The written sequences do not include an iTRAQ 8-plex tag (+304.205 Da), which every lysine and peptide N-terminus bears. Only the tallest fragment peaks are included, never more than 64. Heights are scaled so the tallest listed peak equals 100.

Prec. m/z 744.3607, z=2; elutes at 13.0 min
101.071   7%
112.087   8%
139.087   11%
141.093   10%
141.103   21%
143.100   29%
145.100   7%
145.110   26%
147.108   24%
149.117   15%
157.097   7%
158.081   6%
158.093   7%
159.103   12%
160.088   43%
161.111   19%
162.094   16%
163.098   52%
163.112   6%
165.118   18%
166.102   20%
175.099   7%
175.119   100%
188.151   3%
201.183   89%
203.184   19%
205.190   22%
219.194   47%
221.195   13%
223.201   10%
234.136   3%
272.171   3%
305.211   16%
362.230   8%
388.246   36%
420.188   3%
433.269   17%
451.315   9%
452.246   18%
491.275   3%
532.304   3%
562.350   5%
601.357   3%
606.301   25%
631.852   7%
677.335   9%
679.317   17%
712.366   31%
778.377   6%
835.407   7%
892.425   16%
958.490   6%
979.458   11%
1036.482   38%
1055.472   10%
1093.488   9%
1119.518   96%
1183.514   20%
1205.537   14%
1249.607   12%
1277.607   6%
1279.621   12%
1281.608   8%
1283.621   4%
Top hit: M[+15.9949]GSGGVGGQFDR
Confidence: secure
PTMs: oxidation on M1; Elemental formula: C54[13C]7H98N19[15N]O21S; Theoretical neutral mass: 1486.7141 Da; Error: -4.9 ppm; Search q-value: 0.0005; Organism: Acanthochromis polyacanthus; Observed mass: 1486.707 Da; Stretches of unproven order: G7-D11
Ions assigned: y1 (175.119), y6 (679.317), y7 (778.377), y8 (835.407), y9 (892.425), y10 (979.458), y11 (1036.482), b1 (452.246), y1-NH3 (158.093), y3-NH3 (420.188), b3-CH4SO (532.304), b11-CH4SO (1249.607), precursor-CH4SO^2 (712.366), imm Q (101.071), imm R-NH3 (112.087), intact tag (305.211)

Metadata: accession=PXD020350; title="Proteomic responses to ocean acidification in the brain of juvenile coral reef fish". Biological source: Acanthochromis polyacanthus. For digestion, trypsin was used. Instrument for these spectra: Q Exactive HF.